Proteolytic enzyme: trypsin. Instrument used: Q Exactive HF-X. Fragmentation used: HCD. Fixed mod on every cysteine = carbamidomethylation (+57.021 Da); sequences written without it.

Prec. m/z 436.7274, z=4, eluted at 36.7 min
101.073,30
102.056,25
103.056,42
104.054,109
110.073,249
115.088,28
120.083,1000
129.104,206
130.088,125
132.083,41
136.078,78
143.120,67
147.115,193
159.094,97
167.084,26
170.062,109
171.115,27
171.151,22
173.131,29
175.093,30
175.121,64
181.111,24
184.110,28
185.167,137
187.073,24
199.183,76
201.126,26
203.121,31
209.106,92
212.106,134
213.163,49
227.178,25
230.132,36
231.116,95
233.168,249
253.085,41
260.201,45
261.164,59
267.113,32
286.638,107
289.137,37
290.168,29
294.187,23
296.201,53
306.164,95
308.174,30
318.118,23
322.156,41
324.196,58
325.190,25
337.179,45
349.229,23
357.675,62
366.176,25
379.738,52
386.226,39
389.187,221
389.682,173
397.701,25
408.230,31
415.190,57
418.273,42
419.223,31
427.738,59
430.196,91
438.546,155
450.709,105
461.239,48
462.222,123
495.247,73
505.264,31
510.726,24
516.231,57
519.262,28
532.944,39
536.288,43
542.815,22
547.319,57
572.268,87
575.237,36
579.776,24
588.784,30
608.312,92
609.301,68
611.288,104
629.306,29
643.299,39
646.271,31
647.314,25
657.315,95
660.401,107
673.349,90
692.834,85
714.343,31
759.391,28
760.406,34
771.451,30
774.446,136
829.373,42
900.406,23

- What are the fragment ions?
  101.073 [Q immonium]; 102.056 [E immonium]; 110.073 [H immonium]; 120.083 [F immonium]; 129.104 [y1-H2O]; 130.088 [y1-NH3]; 147.115 [y1]; 233.168 [a2]; 261.164 [b2]; 294.187 [y2]; 308.174 [internal VAH]; 337.179 [y5^2]; 408.230 [y3]; 438.546 [y10^3]; 462.222 [y11^3]; 495.247 [y12^3]; 519.262 [y4-NH3]; 532.944 [y13^3]; 536.288 [y4]; 579.776 [y9-H2O^2]; 588.784 [y9^2]; 657.315 [y10^2]; 673.349 [y5]; 692.834 [y11^2]

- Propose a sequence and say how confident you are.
  FLVAHECTIHQNFK, 0.99
Likely interfering peptide: PNIESAIK (2+, m/z 436.25): 212.106 [b2]; 260.201 [y2]; 325.190 [b3]; 418.273 [y4]; 547.319 [y5]; 660.401 [y6]; 774.446 [y7]